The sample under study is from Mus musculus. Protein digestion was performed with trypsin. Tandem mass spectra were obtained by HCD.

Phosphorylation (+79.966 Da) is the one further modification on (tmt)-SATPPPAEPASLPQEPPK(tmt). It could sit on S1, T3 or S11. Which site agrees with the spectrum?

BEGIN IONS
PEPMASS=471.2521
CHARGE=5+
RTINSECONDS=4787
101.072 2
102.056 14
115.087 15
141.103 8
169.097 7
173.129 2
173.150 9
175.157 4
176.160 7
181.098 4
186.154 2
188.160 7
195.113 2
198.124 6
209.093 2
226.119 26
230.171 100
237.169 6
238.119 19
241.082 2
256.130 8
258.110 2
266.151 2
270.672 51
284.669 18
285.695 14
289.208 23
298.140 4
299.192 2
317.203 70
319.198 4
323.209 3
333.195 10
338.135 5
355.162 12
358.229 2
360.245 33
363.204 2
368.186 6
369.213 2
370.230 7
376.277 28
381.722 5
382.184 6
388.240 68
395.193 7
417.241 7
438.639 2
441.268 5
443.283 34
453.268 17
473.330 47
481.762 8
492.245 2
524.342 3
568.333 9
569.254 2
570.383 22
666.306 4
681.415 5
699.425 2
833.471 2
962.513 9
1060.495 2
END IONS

The site is T3, and the peptide is written (tmt)-SAT(ph)PPPAEPASLPQEPPK(tmt). Agreement with b(1) at 317.203 and b(2) at 388.240 is found for T3 but not for S1. Modification at T3 explains b(3) at 569.254, b(4) at 666.306 and b(8) at 1060.495; modification at S11 does not.

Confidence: secure
Fragment assignments: whole tag = 230.171 | b(1) = 317.203 | b(2) = 388.240 | y(2) = 473.330 | a(2) = 360.245 | y(1) = 376.277 | int. PQ = 226.119 | a(1) = 289.208 | y(3) = 570.383 | int. PAS-H2O = 238.119 | imm E = 102.056 | y(3)^2 = 285.695 | int. PQE = 355.162 | b(8)-H3PO4 = 962.513 | b(4)-H3PO4 = 568.333 | int. PAS = 256.130 | int. PA-CO = 141.103 | int. PA = 169.097 | b(2)-H2O = 370.230 | int. PPAE = 395.193 | y(2)^2 = 237.169 | int. PQ-CO = 198.124 | y(4)-H2O = 681.415 | int. PAE = 298.140 | b(4) = 666.306 | int. PPPAE = 492.245 | b(3) = 569.254 | int. QE = 258.110 | b(7)-H3PO4 = 833.471 | imm Q = 101.072 | int. PPPA = 363.204 | b(8) = 1060.495 | int. PPA = 266.151 | y(4) = 699.425 | int. PASL = 369.213 | int. PP = 195.113